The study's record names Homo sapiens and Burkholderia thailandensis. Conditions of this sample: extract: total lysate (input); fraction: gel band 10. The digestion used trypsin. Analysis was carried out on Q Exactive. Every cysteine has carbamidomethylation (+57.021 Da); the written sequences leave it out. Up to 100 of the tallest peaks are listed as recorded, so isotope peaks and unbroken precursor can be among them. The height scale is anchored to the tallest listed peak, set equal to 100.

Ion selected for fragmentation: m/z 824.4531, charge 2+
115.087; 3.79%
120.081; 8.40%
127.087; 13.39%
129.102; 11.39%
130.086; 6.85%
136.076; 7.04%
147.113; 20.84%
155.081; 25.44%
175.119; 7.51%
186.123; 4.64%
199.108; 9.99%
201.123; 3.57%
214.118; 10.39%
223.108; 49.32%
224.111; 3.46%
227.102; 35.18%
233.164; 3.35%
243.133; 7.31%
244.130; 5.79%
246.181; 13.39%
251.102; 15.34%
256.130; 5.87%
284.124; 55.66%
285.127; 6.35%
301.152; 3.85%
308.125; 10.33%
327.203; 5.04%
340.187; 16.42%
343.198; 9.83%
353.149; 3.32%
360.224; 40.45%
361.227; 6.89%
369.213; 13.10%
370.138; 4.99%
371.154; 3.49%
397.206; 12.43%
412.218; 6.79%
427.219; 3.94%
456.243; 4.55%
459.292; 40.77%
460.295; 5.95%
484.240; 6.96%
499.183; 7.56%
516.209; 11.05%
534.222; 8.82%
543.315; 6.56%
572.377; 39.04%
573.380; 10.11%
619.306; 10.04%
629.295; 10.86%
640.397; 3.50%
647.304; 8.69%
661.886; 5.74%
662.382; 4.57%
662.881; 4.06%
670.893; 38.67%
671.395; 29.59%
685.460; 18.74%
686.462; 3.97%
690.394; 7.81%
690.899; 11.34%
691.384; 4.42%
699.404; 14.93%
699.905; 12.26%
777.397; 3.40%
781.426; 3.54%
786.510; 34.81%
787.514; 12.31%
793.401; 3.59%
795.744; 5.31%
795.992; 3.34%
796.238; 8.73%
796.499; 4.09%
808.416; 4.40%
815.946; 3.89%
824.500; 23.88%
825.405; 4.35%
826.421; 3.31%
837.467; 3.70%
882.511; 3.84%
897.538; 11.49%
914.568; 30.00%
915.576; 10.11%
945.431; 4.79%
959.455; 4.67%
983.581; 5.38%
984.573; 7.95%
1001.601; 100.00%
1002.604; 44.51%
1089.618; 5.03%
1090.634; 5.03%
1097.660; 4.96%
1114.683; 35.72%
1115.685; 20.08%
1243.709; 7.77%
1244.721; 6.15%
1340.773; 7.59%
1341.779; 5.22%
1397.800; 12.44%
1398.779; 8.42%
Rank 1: SYGPELSQTIIVNVK, confident
Modifications: none; Elemental formula: C74H122N18O24; Matched intensity: 83%; Source protein: DUF4399 domain-containing protein (C7S16_2448, A0AAW9CX43); Organism: Burkholderia thailandensis; Precursor neutral mass: 1646.892 Da; Residues the ladder does not order: S1-Y2, P4-E5
Peak labels: 147.113 [y1], 246.181 [y2], 360.224 [y3], 459.292 [y4], 572.377 [y5], 685.460 [y6], 786.510 [y7], 914.568 [y8], 1001.601 [y9], 1114.683 [y10], 1340.773 [y12], 670.893 [y12++], 1397.800 [y13], 699.404 [y13++], 251.102 [b2], 308.125 [b3], 534.222 [b5], 647.304 [b6], 129.102 [y1-H2O], 130.086 [y1-NH3], 343.198 [y3-NH3], 897.538 [y8-NH3], 983.581 [y9-H2O], 984.573 [y9-NH3], 1097.660 [y10-NH3], 661.886 [y12-H2O++], 690.394 [y13-H2O++], 516.209 [b5-H2O], 629.295 [b6-H2O], 945.431 [b9-H2O], 223.108 [a2], 619.306 [a6], 815.946 [precursor-NH3++], 127.087 [internal GP-CO], 155.081 [internal GP], 186.123 [internal VN-CO], 199.108 [internal PE-CO], 201.123 [internal LS], 214.118 [internal VN], 227.102 [internal PE], 243.133 [internal EL], 284.124 [internal GPE], 327.203 [internal IVN], 340.187 [internal PEL], 397.206 [internal GPEL], 427.219 [internal PELS], 136.076 [immonium Y], 224.111 [a2 M+1], 285.127 [internal GPE M+1], 361.227 [y3 M+1], 460.295 [y4 M+1], 573.380 [y5 M+1], 662.382 [y12-H2O++ M+1], 662.881 [y12-H2O++ M+2], 671.395 [y12++ M+1], 686.462 [y6 M+1], 690.899 [y13-H2O++ M+1], 699.905 [y13++ M+1], 787.514 [y7 M+1], 915.576 [y8 M+1], 1002.604 [y9 M+1], 1115.685 [y10 M+1], 1341.779 [y12 M+1]